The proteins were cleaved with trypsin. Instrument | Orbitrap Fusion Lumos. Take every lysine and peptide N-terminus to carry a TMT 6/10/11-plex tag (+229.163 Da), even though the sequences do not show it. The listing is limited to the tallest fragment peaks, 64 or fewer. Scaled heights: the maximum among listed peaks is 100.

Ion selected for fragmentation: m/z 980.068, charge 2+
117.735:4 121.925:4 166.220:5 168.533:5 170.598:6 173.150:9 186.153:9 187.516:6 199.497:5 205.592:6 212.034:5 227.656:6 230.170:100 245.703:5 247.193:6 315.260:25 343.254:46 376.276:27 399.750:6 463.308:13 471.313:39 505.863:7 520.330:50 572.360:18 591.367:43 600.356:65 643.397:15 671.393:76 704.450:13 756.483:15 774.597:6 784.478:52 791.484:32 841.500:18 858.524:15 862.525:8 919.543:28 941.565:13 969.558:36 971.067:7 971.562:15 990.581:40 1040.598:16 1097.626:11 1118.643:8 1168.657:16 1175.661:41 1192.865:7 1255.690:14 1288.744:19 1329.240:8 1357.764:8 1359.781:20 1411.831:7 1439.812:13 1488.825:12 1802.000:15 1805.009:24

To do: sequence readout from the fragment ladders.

With m/z 980.068 and charge 2+, the precursor has a neutral mass of 1958.121 Da.

y ions in order from the C-terminus, measured from water plus a proton (19.018):
y1 376.276: +357.258 = K(+229.16)
y2 463.308: +87.032 = S
y3 520.330: +57.022 = G
y4 591.367: +71.037 = A
y5 704.450: +113.083 = L/I
y6 791.484: +87.034 = S
y7 862.525: +71.041 = A
y8 919.543: +57.018 = G
y9 990.581: +71.038 = A
y10 1118.643: +128.062 = Q
y11 1175.661: +57.018 = G
y12 1288.744: +113.083 = L/I
y13 1359.781: +71.037 = A
y14 1488.825: +129.044 = E
Last y ion to whole peptide (MH+): 470.30 = a gap consistent with L/I + Q, after taking off the terminal +229.16

b fragments, read from the N-terminus, starting with one proton (1.007):
b1 343.254: +342.247 = L/I with the terminal +229.16
b2 471.313: +128.059 = Q
b3 600.356: +129.043 = E
b4 671.393: +71.037 = A
b5 784.478: +113.085 = L/I
b6 841.500: +57.022 = G
b7 969.558: +128.058 = Q
b8 1040.598: +71.040 = A
b9 1097.626: +57.028 = G
b10 1168.657: +71.031 = A
b11 1255.690: +87.033 = S
b13 1439.812: +184.122 = a gap consistent with A + L/I
Spacing between the final b ion and MH+ minus water: 501.31 = an unresolved gap

Match: LQEALGQAGASLAGSK, calculated mass 1958.120 Da. These steps cannot tell L from I.

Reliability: 99%
Matched peaks: cleaved tag at 230.170 | a1 at 315.260 | b1 at 343.254 | y1 at 376.276 | y2 at 463.308 | b2 at 471.313 | y3 at 520.330 | a3 at 572.360 | y4 at 591.367 | b3 at 600.356 | a4 at 643.397 | b4 at 671.393 | y5 at 704.450 | a5 at 756.483 | b5 at 784.478 | y6 at 791.484 | b6 at 841.500 | y7 at 862.525 | y8 at 919.543 | a7 at 941.565 | b7 at 969.558 | parent-H2O²⁺ at 971.067 | parent-NH3²⁺ at 971.562 | y9 at 990.581 | b8 at 1040.598 | b9 at 1097.626 | y10 at 1118.643 | b10 at 1168.657 | y11 at 1175.661 | b11 at 1255.690 | y12 at 1288.744 | y13 at 1359.781 | b13 at 1439.812 | y14 at 1488.825